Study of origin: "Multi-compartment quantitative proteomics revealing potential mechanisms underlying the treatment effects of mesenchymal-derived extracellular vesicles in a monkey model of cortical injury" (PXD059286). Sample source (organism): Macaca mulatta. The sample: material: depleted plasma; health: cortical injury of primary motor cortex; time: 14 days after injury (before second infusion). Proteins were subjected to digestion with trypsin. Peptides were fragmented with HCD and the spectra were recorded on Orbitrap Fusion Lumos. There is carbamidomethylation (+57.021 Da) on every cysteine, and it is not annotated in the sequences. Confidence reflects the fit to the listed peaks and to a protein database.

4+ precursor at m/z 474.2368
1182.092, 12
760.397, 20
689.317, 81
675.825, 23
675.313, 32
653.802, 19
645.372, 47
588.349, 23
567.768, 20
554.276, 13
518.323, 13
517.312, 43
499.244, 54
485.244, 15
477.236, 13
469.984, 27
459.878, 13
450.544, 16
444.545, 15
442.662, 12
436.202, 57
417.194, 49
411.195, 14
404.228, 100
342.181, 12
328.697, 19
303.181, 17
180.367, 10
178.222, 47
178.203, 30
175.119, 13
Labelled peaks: [(175.119, "y(1)"), (303.181, "y(2)"), (404.228, "y(3)"), (417.194, "b(10)^3"), (436.202, "b(11)^3"), (459.878, "b(12)^3"), (469.984, "prec-NH3^4"), (499.244, "b(8)^2"), (517.312, "y(4)"), (567.768, "b(9)^2"), (588.349, "y(5)"), (645.372, "y(6)"), (653.802, "b(11)^2"), (689.317, "b(12)^2"), (760.397, "y(7)")]
Peptide matches:
1. ATCNRRTHHDGAITQR, 0.99
PTMs: only the fixed ones; Elemental formula: C74H124N32O25S; Mass error: +2.4 ppm; Explained intensity: 66%; Protein match: Complement factor D (CFD, F6YBP7); Position in protein: 184-199; Species: Macaca mulatta; Measured neutral mass: 1892.918 Da; Order not shown by the fragments: A1-H8